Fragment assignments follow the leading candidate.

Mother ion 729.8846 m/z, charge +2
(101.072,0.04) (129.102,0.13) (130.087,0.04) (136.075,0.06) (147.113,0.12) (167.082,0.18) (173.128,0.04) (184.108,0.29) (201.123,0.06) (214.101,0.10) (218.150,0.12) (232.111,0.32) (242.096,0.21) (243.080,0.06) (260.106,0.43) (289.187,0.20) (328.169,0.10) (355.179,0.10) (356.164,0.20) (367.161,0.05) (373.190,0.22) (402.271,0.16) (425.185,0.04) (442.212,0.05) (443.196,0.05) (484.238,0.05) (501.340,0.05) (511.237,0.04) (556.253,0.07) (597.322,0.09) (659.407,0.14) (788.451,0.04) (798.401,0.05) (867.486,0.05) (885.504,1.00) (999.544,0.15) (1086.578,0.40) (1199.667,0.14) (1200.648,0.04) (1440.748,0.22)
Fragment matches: 885.504 [y9]; 260.106 [b2]; 1086.578 [y11]; 232.111 [a2]; 373.190 [b3]; 242.096 [b2-H2O]; 356.164 [b3-NH3]; 289.187 [y3]; 402.271 [y4]; 999.544 [y10]; 1199.667 [y12]; 659.407 [y7]; 129.102 [y1-H2O]; 218.150 [y2]; 147.113 [y1]; 355.179 [b3-H2O]; 597.322 [internal PEGTVI]; 556.253 [b5-H2O]; 201.123 [y2-NH3]; 243.080 [b2-NH3]; 484.238 [internal PEGTV]; 501.340 [y5]; 443.196 [b4-NH3]; 867.486 [y9-H2O]; 442.212 [b4-H2O]; 130.087 [y1-NH3]; 101.072 [a1]; 788.451 [y8]
Matches:
#1 QMISNPEGTVIAAK, 99%
Theoretical neutral mass: 1457.7548 Da
Error: -0.1 ppm
Explained intensity: 80%
Bond coverage: 11 of 13
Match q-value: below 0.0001
From protein: Chaperone protein DnaK (dnaK, A0A060HMF2)
Neutral mass: 1457.755 Da

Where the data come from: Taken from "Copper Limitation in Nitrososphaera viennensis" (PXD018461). This sample is of Nitrososphaera viennensis EN76 origin. Experimental condition: strain: EN76; material: cells; treatment: copper limitation (TETA chelator); time: 13 days; extract: TRIzol protein extract. Peptides were generated by digestion with trypsin. The data come from Q Exactive Plus. The software merged each recognised isotope cluster into one peak at charge 1.